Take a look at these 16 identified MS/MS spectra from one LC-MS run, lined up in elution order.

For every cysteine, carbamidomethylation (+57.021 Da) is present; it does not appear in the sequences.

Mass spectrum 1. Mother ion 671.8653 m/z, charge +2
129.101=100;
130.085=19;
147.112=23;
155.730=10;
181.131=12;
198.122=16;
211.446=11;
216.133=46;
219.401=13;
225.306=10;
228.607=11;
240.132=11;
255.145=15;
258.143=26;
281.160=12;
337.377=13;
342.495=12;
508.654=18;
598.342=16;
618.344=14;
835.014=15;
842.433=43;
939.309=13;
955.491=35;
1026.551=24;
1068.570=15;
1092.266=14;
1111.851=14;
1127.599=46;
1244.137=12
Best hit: SKTALSHTEIQK (prob. 99%)
Monoisotopic mass: 1341.7252 Da | Matched intensity: 58%
Identified fragments:
129.10 → y1-18
216.13 → b2
1127.60 → y10
842.43 → y7
258.14 → y2-17
1026.55 → y9
147.11 → y1
130.09 → y1-17
198.12 → b2-18
1068.57 → b10
618.34 → y5

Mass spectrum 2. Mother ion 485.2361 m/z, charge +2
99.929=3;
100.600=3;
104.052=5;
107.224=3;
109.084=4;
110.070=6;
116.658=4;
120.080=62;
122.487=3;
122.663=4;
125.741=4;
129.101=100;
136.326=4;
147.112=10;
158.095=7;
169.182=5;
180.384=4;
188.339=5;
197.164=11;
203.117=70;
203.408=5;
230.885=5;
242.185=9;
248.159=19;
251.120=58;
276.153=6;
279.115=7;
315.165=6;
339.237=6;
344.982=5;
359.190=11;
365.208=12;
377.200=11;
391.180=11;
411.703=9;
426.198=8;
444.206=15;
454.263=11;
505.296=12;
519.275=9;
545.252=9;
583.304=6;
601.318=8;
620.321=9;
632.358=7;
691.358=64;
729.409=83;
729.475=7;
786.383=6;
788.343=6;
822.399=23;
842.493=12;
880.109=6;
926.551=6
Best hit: FMADKETK (prob. 99%)
Monoisotopic mass: 968.4637 Da | Matched intensity: 52%
Identified fragments:
129.10 → y1-18
691.36 → y6
120.08 → immonium F
251.12 → a2
822.40 → y7
248.16 → y2
444.21 → ADKE internal
505.30 → y4
359.19 → y3-18
377.20 → y3
147.11 → y1
411.70 → y7^2+
620.32 → y5
279.12 → b2
315.17 → ADK internal
104.05 → immonium M

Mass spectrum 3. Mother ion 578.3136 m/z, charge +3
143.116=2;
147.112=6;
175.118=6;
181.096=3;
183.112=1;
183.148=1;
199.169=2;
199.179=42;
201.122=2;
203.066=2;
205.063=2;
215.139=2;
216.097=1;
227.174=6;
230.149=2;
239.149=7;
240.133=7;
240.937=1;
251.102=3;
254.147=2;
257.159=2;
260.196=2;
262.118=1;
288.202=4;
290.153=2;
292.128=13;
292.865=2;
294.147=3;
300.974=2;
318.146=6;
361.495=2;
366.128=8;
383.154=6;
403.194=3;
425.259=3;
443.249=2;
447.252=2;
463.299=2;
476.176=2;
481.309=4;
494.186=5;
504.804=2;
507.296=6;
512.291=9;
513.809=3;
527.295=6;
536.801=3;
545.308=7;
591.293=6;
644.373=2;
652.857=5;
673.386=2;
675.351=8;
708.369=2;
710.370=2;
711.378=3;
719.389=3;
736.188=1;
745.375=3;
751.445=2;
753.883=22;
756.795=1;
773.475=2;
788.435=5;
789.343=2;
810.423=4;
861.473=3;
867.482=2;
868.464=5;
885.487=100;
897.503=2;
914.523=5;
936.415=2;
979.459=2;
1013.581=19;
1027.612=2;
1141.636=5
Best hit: LISDYQKPLYSHIR (prob. 99%)
Monoisotopic mass: 1731.9308 Da | Matched intensity: 69%
Identified fragments:
885.49 → y7
199.18 → a2
753.88 → y12^2+
1013.58 → y8
292.13 → YQ internal
512.29 → y4
366.13 → SDY internal
675.35 → y5
227.17 → b2
175.12 → y1
507.30 → y8^2+
868.46 → y7-17
652.86 → y10^2+
788.44 → y6
1141.64 → y9
494.19 → SDYQ internal
810.42 → y13^2+
288.20 → y2
711.38 → PLYSHI internal
425.26 → y3
745.38 → y12-17^2+
251.10 → YS internal
201.12 → IS internal
443.25 → y7^2+
867.48 → y7-18
257.16 → QK internal
203.07 → SD internal
710.37 → y11^2+
183.11 → IS-18 internal

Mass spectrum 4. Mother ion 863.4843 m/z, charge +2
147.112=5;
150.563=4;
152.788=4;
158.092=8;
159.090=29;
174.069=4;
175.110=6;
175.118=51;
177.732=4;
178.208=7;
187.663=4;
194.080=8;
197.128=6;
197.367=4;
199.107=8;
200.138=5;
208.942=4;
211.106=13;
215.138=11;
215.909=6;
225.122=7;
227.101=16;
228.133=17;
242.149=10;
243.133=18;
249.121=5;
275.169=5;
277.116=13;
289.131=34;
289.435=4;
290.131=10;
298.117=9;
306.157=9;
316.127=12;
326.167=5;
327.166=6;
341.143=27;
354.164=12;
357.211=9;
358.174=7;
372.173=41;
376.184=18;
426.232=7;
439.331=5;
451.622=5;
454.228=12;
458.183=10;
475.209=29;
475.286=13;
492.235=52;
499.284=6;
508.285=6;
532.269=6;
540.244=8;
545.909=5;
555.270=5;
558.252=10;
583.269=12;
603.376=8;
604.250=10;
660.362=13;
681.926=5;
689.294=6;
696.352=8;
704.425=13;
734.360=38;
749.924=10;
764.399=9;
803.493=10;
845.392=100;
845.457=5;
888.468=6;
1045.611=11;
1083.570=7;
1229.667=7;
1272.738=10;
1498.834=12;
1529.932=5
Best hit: VQPENIELVTKSLQK (prob. 90%)
Monoisotopic mass: 1724.9672 Da | Matched intensity: 15%
Identified fragments:
228.13 → b2
475.29 → y4
211.11 → b2-17
704.43 → y6
454.23 → b4
1498.83 → y13
1045.61 → y9
1272.74 → y11
749.92 → y13^2+
803.49 → y7
603.38 → y5
426.23 → a4
275.17 → y2
147.11 → y1
200.14 → a2
Looks chimeric with: VGDKVEVLIDIREDK, 2+, precursor 864.47. Ions: b5 499.28, y5 660.36, y7 888.47, y10 1229.67

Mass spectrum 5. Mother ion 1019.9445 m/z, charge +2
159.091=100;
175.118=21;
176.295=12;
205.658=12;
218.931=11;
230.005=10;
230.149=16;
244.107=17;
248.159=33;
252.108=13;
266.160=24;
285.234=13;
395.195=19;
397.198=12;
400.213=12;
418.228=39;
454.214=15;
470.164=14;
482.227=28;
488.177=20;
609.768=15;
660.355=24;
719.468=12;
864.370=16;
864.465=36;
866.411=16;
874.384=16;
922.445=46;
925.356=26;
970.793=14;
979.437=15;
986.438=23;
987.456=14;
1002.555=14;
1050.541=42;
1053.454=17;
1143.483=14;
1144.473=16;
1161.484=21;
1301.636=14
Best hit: EDWGWNHKFDLESM(+15.99)TK (prob. 90%)
Monoisotopic mass: 2037.8891 Da | Matched intensity: 52%
Identified fragments:
159.09 → immonium W
922.45 → y8-64
1050.54 → y9-64
418.23 → y4-64
248.16 → y2
482.23 → y4
925.36 → b7
660.36 → y6-64
488.18 → b4
395.20 → y3
1053.45 → b8
230.15 → y2-18
470.16 → b4-18
1301.64 → y11-64

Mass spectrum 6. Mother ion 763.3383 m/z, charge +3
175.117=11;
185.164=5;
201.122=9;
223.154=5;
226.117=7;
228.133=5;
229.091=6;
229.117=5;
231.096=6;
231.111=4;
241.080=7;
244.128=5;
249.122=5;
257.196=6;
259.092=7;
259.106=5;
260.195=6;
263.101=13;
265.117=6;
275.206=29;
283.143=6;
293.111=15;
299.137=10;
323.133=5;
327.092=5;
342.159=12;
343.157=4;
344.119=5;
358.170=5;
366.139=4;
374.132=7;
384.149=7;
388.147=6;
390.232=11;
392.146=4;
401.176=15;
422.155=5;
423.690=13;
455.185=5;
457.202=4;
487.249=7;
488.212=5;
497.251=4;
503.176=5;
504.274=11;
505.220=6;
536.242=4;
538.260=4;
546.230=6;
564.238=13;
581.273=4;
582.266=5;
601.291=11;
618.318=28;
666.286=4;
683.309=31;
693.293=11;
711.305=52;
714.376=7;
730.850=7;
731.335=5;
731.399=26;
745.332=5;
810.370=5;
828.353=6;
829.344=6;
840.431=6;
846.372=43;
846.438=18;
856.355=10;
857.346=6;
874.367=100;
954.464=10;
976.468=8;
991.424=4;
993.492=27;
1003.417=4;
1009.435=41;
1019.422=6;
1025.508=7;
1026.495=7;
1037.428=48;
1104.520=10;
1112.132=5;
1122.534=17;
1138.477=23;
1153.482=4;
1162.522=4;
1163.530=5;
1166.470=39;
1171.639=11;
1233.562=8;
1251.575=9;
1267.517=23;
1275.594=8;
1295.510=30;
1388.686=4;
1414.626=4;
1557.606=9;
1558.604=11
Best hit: EDRYFYYEEFDLNNDKK (prob. 99%)
Monoisotopic mass: 2287.0069 Da | Matched intensity: 75%
Identified fragments:
874.37 → b6
711.31 → b5
1037.43 → b7
846.37 → a6
1009.44 → a7
1166.47 → b8
683.31 → a5
1295.51 → b9
275.21 → y2
618.32 → y5
993.49 → y8
731.40 → y6
1138.48 → a8
1267.52 → a9
1122.53 → y9
401.18 → b3
293.11 → YE internal
564.24 → b4
263.10 → FD internal
504.27 → y4
390.23 → y3
693.29 → b5-18
601.29 → y5-17
1558.60 → b11 isotope
1104.52 → y9-18
856.36 → b6-18
1557.61 → b11
201.12 → DL-28 internal
1251.58 → y10
1233.56 → y10-18
976.47 → y8-17
259.09 → EE internal
714.38 → y6-17
241.08 → EE-18 internal
487.25 → y4-17
384.15 → b3-17
229.09 → NN internal
257.20 → y2-18
857.35 → b6-17
265.12 → YE-28 internal
546.23 → b4-18
231.10 → EE-28 internal
1019.42 → b7-18
244.13 → y4-17^2+
582.27 → DRYF internal
344.12 → NND internal
229.12 → DL internal
358.17 → NDK internal
422.16 → YEE internal
228.13 → LN internal
343.16 → DLN internal
1414.63 → y11
457.20 → DLNN internal
536.24 → a4
497.25 → y8^2+

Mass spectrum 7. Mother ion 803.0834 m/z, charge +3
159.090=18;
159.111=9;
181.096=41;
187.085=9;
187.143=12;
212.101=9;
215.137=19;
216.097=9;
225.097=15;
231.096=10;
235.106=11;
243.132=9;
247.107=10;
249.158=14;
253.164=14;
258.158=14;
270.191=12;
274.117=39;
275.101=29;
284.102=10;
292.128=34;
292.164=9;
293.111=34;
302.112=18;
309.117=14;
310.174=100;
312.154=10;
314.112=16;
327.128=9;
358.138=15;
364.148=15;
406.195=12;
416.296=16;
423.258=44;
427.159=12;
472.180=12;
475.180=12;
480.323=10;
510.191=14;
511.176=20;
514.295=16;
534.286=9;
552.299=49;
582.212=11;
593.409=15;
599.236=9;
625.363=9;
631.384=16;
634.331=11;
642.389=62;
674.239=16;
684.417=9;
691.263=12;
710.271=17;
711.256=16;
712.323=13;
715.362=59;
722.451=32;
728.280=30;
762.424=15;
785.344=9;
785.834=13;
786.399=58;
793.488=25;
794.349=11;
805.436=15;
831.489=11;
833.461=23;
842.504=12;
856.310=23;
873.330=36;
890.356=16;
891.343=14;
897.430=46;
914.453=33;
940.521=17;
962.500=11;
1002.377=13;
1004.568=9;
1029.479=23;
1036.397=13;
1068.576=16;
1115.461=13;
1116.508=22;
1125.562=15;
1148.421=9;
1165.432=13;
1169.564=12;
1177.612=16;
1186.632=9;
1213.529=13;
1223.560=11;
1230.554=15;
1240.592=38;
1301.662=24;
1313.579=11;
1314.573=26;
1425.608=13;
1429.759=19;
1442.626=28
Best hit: IRPIIEAM(+15.99)QVDYEAMTLNRK (prob. 90%)
Monoisotopic mass: 2406.2399 Da | Matched intensity: 14%
Identified fragments:
1240.59 → y10
722.45 → b6
793.49 → b7
833.46 → y7
940.52 → b8
1068.58 → b9
631.38 → y5
593.41 → b5
762.42 → y6
1125.56 → y9
253.16 → b2-17
270.19 → b2
962.50 → y8
1223.56 → y10-17
480.32 → b4
Looks chimeric with: DWTEYDAVKDNETSIPEIRK, 3+, precursor 803.72. Ions: b2 302.11, y3 416.30, y5 642.39, y7 842.50, y10 1186.63, y11 1301.66, y12 1429.76

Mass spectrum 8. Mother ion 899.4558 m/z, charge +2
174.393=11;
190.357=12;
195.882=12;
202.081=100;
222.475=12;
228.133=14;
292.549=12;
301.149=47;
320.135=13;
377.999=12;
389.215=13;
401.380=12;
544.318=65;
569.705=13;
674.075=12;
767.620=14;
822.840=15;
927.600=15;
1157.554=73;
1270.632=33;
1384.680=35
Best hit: SNVLNLSTFYDGSRPK (prob. 90%)
Monoisotopic mass: 1796.9057 Da | Matched intensity: 67%
Identified fragments:
202.08 → b2
1157.55 → y10
544.32 → y5
301.15 → b3
1384.68 → y12
1270.63 → y11
228.13 → LN internal

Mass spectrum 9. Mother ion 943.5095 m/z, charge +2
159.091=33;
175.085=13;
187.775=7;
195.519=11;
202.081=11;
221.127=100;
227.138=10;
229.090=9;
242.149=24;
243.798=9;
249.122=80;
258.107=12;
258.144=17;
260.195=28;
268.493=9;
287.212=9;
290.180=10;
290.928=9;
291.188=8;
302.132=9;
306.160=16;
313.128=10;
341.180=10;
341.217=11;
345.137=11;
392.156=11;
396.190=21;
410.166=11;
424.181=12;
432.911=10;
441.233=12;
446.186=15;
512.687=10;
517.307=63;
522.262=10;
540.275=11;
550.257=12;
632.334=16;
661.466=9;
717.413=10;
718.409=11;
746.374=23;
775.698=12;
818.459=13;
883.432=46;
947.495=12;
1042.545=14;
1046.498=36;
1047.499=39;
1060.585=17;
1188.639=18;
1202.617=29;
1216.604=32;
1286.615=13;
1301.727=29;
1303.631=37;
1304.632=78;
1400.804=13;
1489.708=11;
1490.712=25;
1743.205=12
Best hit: LGNNSVLQLETSQEIIK (prob. 90%)
Monoisotopic mass: 1885.0157 Da | Matched intensity: 11%
Identified fragments:
1301.73 → y11
260.20 → y2
1188.64 → y10
1060.59 → y9
818.46 → y7
1400.80 → y12
947.50 → y8
717.41 → y6

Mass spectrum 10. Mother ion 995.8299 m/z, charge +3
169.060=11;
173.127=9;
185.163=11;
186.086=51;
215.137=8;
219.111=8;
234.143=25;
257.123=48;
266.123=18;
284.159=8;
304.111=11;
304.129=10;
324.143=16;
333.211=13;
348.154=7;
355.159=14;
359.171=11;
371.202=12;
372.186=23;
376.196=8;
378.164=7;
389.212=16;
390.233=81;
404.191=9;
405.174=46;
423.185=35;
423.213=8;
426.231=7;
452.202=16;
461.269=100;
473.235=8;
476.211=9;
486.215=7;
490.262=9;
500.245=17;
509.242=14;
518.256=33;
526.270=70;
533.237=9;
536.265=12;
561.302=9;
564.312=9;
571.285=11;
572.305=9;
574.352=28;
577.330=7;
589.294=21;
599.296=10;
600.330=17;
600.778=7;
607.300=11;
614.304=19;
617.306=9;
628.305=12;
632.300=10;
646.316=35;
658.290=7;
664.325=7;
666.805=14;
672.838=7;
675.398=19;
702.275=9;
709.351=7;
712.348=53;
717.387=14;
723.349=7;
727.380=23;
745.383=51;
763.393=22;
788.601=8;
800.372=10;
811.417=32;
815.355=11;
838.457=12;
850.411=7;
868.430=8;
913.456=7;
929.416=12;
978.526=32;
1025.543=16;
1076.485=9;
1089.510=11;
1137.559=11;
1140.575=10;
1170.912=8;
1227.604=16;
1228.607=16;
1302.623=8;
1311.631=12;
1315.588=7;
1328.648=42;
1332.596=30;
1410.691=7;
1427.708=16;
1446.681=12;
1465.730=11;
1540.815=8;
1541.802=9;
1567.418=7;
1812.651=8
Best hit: ANAFEGELKENEILVTSDTIVWHQNK (prob. 99%)
Monoisotopic mass: 2984.4880 Da | Matched intensity: 42%
Identified fragments:
526.27 → y4
712.35 → y5
186.09 → b2
257.12 → b3
405.17 → AFEG internal
1328.65 → y11
811.42 → y6
1332.60 → b12
372.19 → y3-17
614.30 → y10^2+
1025.54 → y8
389.21 → y3
1228.61 → y10 isotope
452.20 → WHQ internal
1227.60 → y10
1427.71 → y12
509.24 → y4-17
666.81 → b12^2+
371.20 → y3-18
1311.63 → y11-17
169.06 → b2-17
815.36 → b8-17
1089.51 → b10
1137.56 → b21^2+
304.11 → TSD internal
1140.58 → y9
702.28 → b7-17
533.24 → b5
404.19 → b4
376.20 → a4
423.21 → VWH internal
1540.82 → y13
1315.59 → b12-17
348.15 → AFE internal
486.22 → ENEI internal
723.35 → b13^2+
658.29 → b12-17^2+
1410.69 → y12-17

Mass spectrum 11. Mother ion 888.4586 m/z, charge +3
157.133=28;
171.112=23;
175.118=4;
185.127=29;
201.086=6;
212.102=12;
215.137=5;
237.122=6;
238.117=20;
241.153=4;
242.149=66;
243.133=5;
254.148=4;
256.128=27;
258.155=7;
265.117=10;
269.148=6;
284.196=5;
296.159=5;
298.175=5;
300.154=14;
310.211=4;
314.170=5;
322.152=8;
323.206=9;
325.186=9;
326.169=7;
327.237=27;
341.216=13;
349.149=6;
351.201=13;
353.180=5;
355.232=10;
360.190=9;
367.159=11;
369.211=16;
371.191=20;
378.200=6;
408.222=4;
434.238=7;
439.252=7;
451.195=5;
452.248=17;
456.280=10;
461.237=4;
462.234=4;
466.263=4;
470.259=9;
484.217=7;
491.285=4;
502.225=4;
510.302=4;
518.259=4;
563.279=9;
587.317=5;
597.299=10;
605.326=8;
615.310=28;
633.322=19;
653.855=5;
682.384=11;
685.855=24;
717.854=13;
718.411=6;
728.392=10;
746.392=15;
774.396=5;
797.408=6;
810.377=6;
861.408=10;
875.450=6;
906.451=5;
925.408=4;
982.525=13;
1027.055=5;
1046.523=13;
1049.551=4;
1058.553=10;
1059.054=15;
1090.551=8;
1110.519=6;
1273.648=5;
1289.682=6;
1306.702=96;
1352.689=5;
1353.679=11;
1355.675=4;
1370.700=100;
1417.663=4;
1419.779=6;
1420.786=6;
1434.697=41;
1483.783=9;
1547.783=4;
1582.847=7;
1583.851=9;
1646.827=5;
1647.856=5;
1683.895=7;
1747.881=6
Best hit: ALGLEPGTITYIPNLGKDM(+15.99)VLEM(+15.99)R (prob. 99%)
Monoisotopic mass: 2662.3710 Da | Matched intensity: 52%
Identified fragments:
1370.70 → y12-64
242.15 → b3
1434.70 → y12
185.13 → b2
157.13 → a2
327.24 → a4
256.13 → PGT internal
685.86 → y12-64^2+
238.12 → PGT-18 internal
633.32 → PGTITY internal
369.21 → PGTI internal
1059.05 → y19-64^2+ isotope
300.15 → GLE internal
717.85 → y12^2+
1046.52 → y9-64
1058.55 → y19-64^2+
355.23 → b4
861.41 → y7-64
470.26 → PGTIT internal
360.19 → ITY-18 internal
325.19 → IPN internal
1483.78 → y13-64
322.15 → y2
1090.55 → y19^2+
258.16 → y2-64
1110.52 → y9
810.38 → y6
378.20 → ITY internal
906.45 → y15^2+
774.40 → y13^2+
451.20 → y3
1273.65 → y11-64
284.20 → LGL internal
1417.66 → y12-17
466.26 → b5-18
491.29 → ITYI internal
175.12 → y1
510.30 → PNLGK internal
1547.78 → y13
925.41 → y7

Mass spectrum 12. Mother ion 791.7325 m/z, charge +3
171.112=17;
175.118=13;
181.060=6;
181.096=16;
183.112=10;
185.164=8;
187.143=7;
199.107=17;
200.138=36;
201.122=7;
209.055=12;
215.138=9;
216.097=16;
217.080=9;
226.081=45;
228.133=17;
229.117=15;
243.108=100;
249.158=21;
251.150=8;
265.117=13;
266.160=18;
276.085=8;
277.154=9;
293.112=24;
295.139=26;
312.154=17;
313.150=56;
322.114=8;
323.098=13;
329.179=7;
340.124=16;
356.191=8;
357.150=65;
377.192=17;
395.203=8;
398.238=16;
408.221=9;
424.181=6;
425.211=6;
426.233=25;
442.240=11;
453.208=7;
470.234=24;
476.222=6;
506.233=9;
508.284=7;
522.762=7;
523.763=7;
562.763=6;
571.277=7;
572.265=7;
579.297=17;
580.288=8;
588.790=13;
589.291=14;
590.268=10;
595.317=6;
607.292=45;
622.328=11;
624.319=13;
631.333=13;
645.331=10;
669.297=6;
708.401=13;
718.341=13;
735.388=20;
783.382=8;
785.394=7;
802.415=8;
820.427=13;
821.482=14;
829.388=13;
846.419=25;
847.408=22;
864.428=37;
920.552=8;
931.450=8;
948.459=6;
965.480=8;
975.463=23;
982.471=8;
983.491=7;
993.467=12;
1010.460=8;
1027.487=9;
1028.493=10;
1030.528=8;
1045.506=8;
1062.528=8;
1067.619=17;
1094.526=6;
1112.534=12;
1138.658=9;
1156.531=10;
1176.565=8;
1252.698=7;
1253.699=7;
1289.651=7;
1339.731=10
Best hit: IDTLAFDEESNAFVIIEYKR (prob. 90%)
Monoisotopic mass: 2372.1900 Da | Matched intensity: 10%
Identified fragments:
312.15 → b3-18
1067.62 → y8
229.12 → b2
821.48 → y6
175.12 → y1
708.40 → y5
1339.73 → y11
1138.66 → y9
920.55 → y7
1253.70 → y10 isotope
1252.70 → y10
201.12 → a2
595.32 → y4

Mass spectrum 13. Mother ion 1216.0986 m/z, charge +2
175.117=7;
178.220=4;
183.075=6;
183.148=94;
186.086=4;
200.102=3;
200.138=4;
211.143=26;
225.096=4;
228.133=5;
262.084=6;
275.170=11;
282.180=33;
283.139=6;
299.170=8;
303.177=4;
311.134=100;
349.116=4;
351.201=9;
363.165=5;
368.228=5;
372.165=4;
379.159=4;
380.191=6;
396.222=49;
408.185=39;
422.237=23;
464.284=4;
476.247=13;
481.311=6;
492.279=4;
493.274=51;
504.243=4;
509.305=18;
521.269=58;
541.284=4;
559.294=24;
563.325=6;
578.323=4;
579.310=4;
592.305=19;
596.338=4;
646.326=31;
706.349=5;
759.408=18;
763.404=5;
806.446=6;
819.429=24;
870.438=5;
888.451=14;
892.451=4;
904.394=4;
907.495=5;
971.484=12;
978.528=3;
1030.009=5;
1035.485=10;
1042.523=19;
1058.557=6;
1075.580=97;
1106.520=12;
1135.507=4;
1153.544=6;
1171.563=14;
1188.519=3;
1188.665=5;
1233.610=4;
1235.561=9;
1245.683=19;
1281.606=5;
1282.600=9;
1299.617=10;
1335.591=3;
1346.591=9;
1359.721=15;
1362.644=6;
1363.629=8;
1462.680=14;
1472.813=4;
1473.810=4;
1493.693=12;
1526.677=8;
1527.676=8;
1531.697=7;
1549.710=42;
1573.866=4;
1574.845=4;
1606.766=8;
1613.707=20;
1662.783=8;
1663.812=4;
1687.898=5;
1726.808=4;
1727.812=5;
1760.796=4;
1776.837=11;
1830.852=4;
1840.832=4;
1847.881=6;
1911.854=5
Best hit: TFM(+15.99)NSFNTLNGIPATGSVFLQR (prob. 90%)
Monoisotopic mass: 2430.2002 Da | Matched intensity: 15%
Identified fragments:
1075.58 → y10
1245.68 → y12
1359.72 → y13
175.12 → y1
563.33 → y4
1058.56 → y10-17
806.45 → y7
1188.67 → y11
907.50 → y8
1687.90 → y16
1473.81 → y14 isotope
1573.87 → y15
1472.81 → y14
303.18 → y2
978.53 → y9

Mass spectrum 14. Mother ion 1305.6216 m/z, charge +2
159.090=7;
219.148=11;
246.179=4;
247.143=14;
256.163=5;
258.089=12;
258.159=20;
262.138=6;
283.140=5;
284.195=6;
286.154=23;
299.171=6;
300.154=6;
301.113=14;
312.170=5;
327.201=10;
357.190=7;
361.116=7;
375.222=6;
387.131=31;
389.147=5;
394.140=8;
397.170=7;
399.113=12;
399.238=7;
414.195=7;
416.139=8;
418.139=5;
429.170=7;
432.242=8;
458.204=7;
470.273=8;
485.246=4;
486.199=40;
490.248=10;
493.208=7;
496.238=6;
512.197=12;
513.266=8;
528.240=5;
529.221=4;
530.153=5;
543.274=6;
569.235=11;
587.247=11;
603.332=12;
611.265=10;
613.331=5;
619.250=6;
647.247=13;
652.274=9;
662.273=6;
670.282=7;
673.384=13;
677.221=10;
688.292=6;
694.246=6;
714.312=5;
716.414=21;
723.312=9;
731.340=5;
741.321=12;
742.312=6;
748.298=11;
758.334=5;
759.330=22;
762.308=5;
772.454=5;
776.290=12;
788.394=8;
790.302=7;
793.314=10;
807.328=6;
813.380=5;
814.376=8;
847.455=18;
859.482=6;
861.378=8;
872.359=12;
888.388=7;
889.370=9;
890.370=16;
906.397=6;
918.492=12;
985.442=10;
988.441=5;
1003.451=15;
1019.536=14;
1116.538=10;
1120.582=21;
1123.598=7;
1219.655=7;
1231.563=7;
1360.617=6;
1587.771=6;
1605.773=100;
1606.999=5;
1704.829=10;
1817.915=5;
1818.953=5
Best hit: VFMDNGELVPCEVTTAMLIDEVK (prob. 99%)
Monoisotopic mass: 2609.2427 Da | Matched intensity: 47%
Identified fragments:
1605.77 → y14
486.20 → VPCE internal
387.13 → PCE internal
1120.58 → y10
716.41 → y6
847.46 → y7
1019.54 → y9
301.11 → NGE internal
247.14 → b2
647.25 → b6-17
918.49 → y8
603.33 → y5
776.29 → b7-17
587.25 → PCEVT internal
219.15 → a2
793.31 → b7
490.25 → y4
889.37 → b8-17
394.14 → FMD internal
416.14 → DNGE internal
888.39 → b8-18
361.12 → MDN internal
414.20 → NGEL internal
1219.66 → y11
493.21 → b4
300.15 → GEL internal
375.22 → y3
1587.77 → y14-18
688.29 → PCEVTT internal
906.40 → b8
1817.92 → y16
988.44 → b9-17
418.14 → MDNG internal
389.15 → CEV internal
246.18 → y2

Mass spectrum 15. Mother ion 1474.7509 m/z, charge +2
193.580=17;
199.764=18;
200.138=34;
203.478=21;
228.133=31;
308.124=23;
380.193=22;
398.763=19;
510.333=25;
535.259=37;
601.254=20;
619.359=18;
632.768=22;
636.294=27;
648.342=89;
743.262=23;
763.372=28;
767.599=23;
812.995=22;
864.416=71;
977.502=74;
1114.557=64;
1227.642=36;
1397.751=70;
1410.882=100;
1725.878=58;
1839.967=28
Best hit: NITSYGVFIDLGGVDGLIHITDLSWSR (prob. 90%)
Monoisotopic mass: 2947.5080 Da | Matched intensity: 63%
Identified fragments:
648.34 → y5
977.50 → y8
864.42 → y7
1397.75 → y12
1114.56 → y9
1725.88 → y16
535.26 → y4
1227.64 → y10
200.14 → a2
228.13 → b2
763.37 → y6
636.29 → b6
308.12 → SYG internal

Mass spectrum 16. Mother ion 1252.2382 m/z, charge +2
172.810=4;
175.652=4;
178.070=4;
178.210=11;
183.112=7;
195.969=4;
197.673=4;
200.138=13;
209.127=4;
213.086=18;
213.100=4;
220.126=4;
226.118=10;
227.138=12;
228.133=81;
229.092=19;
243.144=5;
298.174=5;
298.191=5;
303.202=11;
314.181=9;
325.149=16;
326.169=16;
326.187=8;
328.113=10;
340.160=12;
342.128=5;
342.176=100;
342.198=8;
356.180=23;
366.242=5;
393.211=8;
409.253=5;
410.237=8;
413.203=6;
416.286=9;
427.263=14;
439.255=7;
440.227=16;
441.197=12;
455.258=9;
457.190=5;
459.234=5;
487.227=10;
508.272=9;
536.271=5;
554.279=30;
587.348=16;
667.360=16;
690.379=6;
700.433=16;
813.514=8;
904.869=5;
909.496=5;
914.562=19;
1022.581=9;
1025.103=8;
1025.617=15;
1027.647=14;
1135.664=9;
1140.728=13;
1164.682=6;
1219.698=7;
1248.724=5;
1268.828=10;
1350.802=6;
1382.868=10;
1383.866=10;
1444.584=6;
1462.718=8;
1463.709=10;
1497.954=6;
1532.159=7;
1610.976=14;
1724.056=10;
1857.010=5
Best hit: INNIPDIIDINKLITLLGNLGVK (prob. 99%)
Monoisotopic mass: 2502.4785 Da | Matched intensity: 60%
Identified fragments:
342.18 → b3
228.13 → b2
554.28 → PDIID internal
229.09 → NN internal
914.56 → y9
213.09 → PD internal
326.17 → IPD internal
587.35 → y6
667.36 → PDIIDI internal
700.43 → y7
325.15 → b3-17
427.26 → a4
1027.65 → y10
1610.98 → y15
200.14 → a2
1140.73 → y11
303.20 → y3
1724.06 → y16
1268.83 → y12
1383.87 → y13 isotope
1382.87 → y13
314.18 → a3
416.29 → y4
455.26 → b4
342.20 → DII internal
813.51 → y8
1025.10 → y19^2+
439.26 → IPDI internal
243.14 → NK internal

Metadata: Species: Flavobacterium johnsoniae UW101. Sample conditions: strain: UW101; material: soluble fraction; extract: SDS-PAGE gel bands, trypsin digest. Protein digestion was performed with trypsin. Run on Orbitrap Fusion Lumos.